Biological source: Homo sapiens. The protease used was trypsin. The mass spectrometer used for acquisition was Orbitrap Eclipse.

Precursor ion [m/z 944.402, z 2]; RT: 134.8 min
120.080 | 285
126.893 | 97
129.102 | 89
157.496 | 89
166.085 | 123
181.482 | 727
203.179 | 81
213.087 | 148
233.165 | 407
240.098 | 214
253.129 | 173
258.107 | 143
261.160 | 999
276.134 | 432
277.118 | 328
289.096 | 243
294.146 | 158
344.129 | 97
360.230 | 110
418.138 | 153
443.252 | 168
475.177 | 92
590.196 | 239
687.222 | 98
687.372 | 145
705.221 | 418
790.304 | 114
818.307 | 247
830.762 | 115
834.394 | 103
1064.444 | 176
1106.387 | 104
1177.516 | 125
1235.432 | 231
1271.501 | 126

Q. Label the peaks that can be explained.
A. {"166.09": "y1", "294.15": "y2", "261.16": "b2", "360.23": "b3", "834.39": "b7", "1064.44": "b9", "1177.52": "b10", "276.13": "y2-H2O", "277.12": "y2-NH3", "233.17": "a2", "344.13": "internal PDM", "418.14": "internal C[+57.0215]QE", "590.20": "internal PDMMD", "705.22": "internal PDMMDD", "120.08": "immonium F"}

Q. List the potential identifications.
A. FLVPDMMDDIC[+57.0215]QEQF [almost certain]

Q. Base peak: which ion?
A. The signal at m/z 261.160 corresponds to b2, namely the first 2 residues (FL), charge 1+.

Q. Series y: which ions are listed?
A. y1 and y2.

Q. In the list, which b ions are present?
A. b2, b3, b7, b9 and b10.

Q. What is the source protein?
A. KH domain-containing, RNA-binding, signal transduction-associated protein 1 (KHDRBS1, Q07666), residues 254 to 268.